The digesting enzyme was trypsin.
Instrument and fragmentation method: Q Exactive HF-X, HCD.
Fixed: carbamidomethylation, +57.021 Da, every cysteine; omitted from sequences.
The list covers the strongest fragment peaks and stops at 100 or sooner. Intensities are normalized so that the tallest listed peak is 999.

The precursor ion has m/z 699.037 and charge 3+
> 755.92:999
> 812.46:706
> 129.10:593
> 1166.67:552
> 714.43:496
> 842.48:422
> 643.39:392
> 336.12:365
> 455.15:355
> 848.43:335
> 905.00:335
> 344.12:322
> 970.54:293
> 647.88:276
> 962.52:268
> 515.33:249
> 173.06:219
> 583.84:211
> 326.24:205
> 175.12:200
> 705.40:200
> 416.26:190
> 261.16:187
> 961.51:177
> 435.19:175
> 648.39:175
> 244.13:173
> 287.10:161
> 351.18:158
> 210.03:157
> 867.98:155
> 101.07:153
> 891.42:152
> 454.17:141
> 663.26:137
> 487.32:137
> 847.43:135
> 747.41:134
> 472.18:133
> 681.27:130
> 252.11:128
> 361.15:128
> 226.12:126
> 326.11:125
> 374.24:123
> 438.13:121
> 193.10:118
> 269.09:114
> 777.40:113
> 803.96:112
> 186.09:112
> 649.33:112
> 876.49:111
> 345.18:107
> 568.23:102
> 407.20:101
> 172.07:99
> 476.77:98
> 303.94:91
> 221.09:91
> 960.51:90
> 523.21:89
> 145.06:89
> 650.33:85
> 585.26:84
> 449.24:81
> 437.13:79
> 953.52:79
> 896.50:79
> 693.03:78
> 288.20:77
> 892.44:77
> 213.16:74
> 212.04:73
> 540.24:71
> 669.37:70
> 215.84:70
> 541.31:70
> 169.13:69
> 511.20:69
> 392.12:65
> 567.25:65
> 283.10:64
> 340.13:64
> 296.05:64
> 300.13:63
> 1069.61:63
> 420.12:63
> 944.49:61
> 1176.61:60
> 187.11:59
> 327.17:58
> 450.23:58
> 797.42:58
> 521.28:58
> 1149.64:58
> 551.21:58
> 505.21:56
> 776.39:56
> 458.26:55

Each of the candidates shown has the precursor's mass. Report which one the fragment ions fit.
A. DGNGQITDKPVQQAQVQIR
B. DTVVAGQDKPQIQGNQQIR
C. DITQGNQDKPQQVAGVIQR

A.

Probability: 99%
Interpreted peaks: y1 +R 175.12; y2 +I 288.20; y3 +Q 416.26; y4 +V 515.33; y5 +Q 643.39; y6 +A 714.43; y7 +Q 842.48; y8 +Q 970.54; y9 +V 1069.61; y10 +P 1166.67; y10++ 583.84; y11++ +K 647.88; y12++ +D 705.40; y13++ +T 755.92; y14++ +I 812.46; y15++ +Q 876.49; y16++ +G 905.00; b2 +DG 173.06; b3 +N 287.10; b4 +G 344.12; b5 +Q 472.18; y8-NH3 953.52; y10-NH3 1149.64; y13-NH3++ 747.41; y15-NH3++ 867.98; y16-NH3++ 896.50; b3-H2O 269.09; b4-H2O 326.11; b5-H2O 454.17; b5-NH3 455.15; b6-H2O 567.25; a2 145.06; precursor-H2O+++ 693.03; internal GN 172.07; internal GQ 186.09; internal DK 244.13; internal NGQ 300.13; internal TDK-H2O 327.17; internal TDK 345.18; internal ITDK 458.26; imm(Q) 101.07
Looks chimeric with: GYDVIAQAQSGTGK (2+), giving b2 221.09; b3 336.12; b4 435.19; y5 449.24; y8 776.39; y9 847.43; y10 960.51